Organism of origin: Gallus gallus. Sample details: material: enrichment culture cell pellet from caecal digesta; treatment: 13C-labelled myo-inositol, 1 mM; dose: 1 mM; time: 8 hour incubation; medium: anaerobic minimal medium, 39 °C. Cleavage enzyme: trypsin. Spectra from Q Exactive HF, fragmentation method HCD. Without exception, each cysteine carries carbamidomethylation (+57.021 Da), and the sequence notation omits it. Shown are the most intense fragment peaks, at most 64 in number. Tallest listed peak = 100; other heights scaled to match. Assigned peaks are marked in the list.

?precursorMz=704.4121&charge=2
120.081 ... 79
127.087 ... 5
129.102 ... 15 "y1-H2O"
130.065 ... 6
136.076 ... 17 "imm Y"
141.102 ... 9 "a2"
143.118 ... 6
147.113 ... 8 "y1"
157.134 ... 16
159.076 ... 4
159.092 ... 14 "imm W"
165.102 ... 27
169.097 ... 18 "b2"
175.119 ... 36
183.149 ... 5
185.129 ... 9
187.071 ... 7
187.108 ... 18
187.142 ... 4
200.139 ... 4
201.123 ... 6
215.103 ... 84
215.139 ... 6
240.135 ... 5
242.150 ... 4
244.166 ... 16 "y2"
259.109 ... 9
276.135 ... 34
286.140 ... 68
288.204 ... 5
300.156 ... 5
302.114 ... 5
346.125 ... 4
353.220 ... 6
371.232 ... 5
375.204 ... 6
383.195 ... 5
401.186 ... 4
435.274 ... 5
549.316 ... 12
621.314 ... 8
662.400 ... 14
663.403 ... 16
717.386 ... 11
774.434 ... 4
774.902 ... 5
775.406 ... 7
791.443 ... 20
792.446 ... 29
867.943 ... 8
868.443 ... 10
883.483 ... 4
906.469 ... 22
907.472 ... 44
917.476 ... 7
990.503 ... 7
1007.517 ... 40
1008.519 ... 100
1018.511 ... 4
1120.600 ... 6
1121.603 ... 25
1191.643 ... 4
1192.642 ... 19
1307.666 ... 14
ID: APLYGLHLWLPK
Assignment confidence: 45%
Not ruled out: anything else (confidence 55%)
Measured neutral mass: 1406.810 Da